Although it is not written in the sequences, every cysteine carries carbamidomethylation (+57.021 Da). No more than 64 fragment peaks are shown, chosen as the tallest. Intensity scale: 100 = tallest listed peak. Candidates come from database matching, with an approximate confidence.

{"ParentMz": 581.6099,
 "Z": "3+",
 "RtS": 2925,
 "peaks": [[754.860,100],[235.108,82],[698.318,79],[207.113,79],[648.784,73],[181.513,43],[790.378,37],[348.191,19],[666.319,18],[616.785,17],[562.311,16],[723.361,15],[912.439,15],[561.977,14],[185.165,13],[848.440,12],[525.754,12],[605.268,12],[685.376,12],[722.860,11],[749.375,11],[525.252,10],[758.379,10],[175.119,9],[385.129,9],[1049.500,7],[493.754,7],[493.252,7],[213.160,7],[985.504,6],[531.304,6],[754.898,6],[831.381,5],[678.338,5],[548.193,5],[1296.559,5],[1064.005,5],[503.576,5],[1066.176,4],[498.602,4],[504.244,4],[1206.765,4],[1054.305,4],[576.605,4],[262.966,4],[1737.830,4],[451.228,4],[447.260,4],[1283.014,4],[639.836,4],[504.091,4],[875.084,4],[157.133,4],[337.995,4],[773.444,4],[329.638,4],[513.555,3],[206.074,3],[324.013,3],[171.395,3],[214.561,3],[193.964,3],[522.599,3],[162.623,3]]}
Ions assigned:
175.119 → y1
531.304 → y4
678.338 → y5
749.375 → y6
912.439 → y7
1049.500 → y8
525.252 → y8++
605.268 → y9++
1296.559 → y10
648.784 → y10++
698.318 → y11++
754.860 → y12++
503.576 → y12+++
790.378 → y13++
235.108 → b2
348.191 → b3
447.260 → b4
831.381 → b7
685.376 → y6-CH4SO
848.440 → y7-CH4SO
985.504 → y8-CH4SO
493.252 → y8-CH4SO++
616.785 → y10-CH4SO++
666.319 → y11-CH4SO++
722.860 → y12-CH4SO++
758.379 → y13-CH4SO++
207.113 → a2
185.165 → int IV-CO
213.160 → int IV
385.129 → int SCH
548.193 → int SCHY
493.754 → y8-CH4SO++ 13C
525.754 → y8++ 13C
723.361 → y12-CH4SO++ 13C
Peptide: YAIVSCHYAM(ox)WAVR (0.99)
Modified residues: oxidation on M10
Chemical formula: C79H115N21O20S2
Precursor error: +0.6 ppm
Share of listed intensity explained: 80%
Backbone bonds with an ion: 11 of 13
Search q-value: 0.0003
Residues the ladder does not order: W11-V13

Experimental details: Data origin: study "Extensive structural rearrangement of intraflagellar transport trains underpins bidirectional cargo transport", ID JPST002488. Sample organism: Chlamydomonas reinhardtii. Proteins were cut into peptides with trypsin. Spectra from Orbitrap Eclipse.